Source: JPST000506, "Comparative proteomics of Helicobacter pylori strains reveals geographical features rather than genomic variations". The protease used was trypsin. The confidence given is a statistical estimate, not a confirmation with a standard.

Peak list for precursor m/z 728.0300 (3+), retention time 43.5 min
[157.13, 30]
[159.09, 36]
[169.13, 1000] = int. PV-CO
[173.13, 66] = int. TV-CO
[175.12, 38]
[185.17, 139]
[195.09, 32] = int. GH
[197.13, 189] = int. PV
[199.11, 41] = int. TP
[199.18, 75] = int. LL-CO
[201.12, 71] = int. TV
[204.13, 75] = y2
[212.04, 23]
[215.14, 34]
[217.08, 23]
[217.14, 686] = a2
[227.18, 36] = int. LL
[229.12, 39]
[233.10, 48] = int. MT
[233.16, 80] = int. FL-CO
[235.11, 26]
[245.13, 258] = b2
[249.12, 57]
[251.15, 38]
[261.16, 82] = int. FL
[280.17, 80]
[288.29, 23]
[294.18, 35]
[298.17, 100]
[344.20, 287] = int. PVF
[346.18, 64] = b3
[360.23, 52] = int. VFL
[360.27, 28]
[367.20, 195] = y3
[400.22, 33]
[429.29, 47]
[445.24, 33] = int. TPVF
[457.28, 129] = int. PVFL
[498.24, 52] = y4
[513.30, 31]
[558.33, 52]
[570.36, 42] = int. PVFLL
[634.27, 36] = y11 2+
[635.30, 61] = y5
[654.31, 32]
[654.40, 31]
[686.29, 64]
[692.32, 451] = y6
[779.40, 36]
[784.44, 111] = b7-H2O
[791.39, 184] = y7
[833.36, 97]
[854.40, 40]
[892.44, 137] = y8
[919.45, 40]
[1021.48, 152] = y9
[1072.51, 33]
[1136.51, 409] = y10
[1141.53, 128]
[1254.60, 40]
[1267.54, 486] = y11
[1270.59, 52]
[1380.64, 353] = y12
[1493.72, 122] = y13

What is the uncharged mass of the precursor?
Result 2181.068 Da; calc: (m/z − 1.00728) × 3.

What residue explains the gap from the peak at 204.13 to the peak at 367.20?
They sit 163.07 apart, and that matches tyrosine (Y) (residue mass 163.06).

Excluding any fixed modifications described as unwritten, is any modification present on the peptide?
Nope.

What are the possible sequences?
LMTPVFLLMDETVGHMYGK
Confidence: confident
Runners-up: n/a

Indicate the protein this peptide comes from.
2-oxoglutarate synthase subunit alpha (BIZ48_02815, A0A0K9MSJ2, Helicobacter pylori), residues 160 to 178; number of other genes with the same peptide: 36.

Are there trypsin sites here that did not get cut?
It has none.